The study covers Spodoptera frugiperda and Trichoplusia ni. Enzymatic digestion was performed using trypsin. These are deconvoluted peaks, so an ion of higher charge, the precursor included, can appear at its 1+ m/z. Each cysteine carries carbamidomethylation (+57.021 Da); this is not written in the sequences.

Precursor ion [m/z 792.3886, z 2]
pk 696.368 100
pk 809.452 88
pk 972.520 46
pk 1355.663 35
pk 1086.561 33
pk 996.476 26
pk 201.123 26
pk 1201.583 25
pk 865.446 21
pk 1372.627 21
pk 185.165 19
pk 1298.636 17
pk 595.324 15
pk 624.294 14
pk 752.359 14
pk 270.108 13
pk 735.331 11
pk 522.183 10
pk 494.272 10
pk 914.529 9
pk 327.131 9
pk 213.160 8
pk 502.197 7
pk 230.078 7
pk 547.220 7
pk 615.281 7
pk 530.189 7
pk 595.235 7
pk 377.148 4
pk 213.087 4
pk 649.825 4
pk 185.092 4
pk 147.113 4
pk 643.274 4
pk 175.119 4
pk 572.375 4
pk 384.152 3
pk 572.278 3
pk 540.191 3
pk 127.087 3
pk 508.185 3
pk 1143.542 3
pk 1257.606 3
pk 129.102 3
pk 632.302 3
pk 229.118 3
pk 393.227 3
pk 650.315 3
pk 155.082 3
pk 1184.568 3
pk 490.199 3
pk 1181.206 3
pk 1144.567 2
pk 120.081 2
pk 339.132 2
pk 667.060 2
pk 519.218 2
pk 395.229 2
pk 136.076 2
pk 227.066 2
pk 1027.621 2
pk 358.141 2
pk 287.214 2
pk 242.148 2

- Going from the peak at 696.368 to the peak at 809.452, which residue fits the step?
  Gap 113.084: leucine or isoleucine (L/I), residue mass 113.084.

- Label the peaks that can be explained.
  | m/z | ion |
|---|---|
| 175.12 | y(1) +R |
| 393.23 | y(3) +FA |
| 494.27 | y(4) +T |
| 595.32 | y(5) +T |
| 696.37 | y(6) +T |
| 809.45 | y(7) +I |
| 972.52 | y(8) +Y |
| 1086.56 | y(9) +N |
| 1201.58 | y(10) +D |
| 1298.64 | y(11) +P |
| 649.83 | y(11)++ |
| 1355.66 | y(12) +G |
| 229.12 | b(2) +DI |
| 1184.57 | y(10)-NH3 |
| 595.24 | b(6)-NH3 |
| 201.12 | a(2) |
| 127.09 | internal-GP-CO |
| 155.08 | internal-GP |
| 185.09 | internal-PD-CO |
| 213.09 | internal-PD |
| 230.08 | internal-DN |
| 270.11 | internal-GPD |
| 327.13 | internal-PDN |
| 384.15 | internal-GPDN |
| 120.08 | Imm-F |
| 136.08 | Imm-Y |

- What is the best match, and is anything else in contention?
  1) DIGPDNYITTTFAR | high, 99%

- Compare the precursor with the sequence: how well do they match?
  Computed m/z 792.3886, giving -0.1 ppm error.

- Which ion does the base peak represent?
  That peak, m/z 696.368, is y(6): the last 6 residues (TTTFAR), charge 1+.

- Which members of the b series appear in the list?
  b2.